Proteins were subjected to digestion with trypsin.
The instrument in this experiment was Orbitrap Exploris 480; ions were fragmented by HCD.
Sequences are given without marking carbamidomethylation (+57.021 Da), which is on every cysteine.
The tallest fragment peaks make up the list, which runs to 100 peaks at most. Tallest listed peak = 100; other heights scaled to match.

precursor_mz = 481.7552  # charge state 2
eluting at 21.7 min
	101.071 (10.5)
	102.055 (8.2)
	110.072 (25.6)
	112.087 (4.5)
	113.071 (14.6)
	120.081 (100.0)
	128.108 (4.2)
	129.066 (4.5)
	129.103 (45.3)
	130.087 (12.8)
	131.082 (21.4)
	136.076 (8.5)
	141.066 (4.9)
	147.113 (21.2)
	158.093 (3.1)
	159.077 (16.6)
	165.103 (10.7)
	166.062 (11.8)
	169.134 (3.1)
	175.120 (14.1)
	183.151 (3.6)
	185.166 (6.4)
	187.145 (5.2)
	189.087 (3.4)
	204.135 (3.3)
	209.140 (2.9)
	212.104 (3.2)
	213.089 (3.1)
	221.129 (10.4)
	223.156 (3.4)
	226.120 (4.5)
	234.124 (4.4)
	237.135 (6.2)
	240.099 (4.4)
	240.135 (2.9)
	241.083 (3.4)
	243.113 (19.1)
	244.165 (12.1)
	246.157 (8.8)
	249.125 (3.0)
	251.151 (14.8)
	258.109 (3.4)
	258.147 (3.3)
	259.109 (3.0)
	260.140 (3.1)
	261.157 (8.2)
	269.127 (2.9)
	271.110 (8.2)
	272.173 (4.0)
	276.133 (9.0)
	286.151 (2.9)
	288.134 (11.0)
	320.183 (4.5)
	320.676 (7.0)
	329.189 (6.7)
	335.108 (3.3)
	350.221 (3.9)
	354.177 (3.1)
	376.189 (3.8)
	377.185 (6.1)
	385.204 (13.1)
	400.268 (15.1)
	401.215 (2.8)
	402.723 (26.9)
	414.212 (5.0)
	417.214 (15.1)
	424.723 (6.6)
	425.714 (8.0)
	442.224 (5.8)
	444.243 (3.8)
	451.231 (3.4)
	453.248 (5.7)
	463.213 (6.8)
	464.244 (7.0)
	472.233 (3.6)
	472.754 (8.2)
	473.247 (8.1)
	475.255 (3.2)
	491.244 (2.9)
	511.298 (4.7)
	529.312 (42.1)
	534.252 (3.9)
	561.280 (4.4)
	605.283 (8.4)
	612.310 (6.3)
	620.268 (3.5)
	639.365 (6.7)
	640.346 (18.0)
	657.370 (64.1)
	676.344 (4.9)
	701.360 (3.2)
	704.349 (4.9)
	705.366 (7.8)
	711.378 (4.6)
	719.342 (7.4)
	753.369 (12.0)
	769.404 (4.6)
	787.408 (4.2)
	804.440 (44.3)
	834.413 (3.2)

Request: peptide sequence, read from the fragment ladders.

The uncharged mass of the precursor at m/z 481.7552 (2+) is 961.496 Da.

The y ions, taken from the C-terminus, build up from water plus a proton (19.018):
y1 147.113: +128.095 = K
y2 244.165: +97.052 = P
y3 400.268: +156.103 = R
y4 529.312: +129.044 = E
y5 657.370: +128.058 = Q
y6 804.440: +147.070 = F
Interval from the last y ion to the full peptide (MH+): 158.06 = a gap that fits A + S, or G + T (order open)

For the b series, read from the N-terminus and start from a proton (1.007):
b2 159.077: +158.070 = a gap that fits A + S, or G + T (order open)
b ion 719.342: +560.265 = a stretch of undetermined residues
Spacing between the final b ion and MH+ minus water: 225.15 = a gap that fits K + P (order open)

These steps get as far as <gap 158.070>FQERPK, leaving the gaps open.

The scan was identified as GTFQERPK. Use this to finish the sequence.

158.070 Da is GT, whose residues add up to 158.069.
Whole peptide: calculated 961.498 Da, measured 961.496.

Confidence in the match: 0.99
Ions assigned: Q immonium 101.071 | E immonium 102.055 | R-NH3 immonium 112.087 | F immonium 120.081 | y1-H2O 129.103 | y1-NH3 130.087 | a2 131.082 | b2-H2O 141.066 | y1 147.113 | b2 159.077 | internal TF-CO 221.129 | internal QE-H2O 240.099 | y2 244.165 | internal TF 249.125 | internal QE 258.109 | internal FQ 276.133 | internal ER 286.151 | b3-H2O 288.134 | y5-H2O++ 320.183 | y5-NH3++ 320.676 | y5++ 329.189 | internal TFQ 377.185 | y3 400.268 | y6++ 402.723 | internal QER 414.212 | y7-H2O++ 444.243 | y7++ 453.248 | prec-H2O++ 472.754 | prec-NH3++ 473.247 | y4-H2O 511.298 | y4 529.312 | internal FQER 561.280 | y5-H2O 639.365 | y5-NH3 640.346 | y5 657.370 | b6 719.342 | y6-NH3 787.408 | y6 804.440
Probably co-isolated: IHVHVDNK/2 at m/z 481.27, with b2 251.151 | y2 261.157 | b3 350.221 | y4 475.255 | y5 612.310 | y6 711.378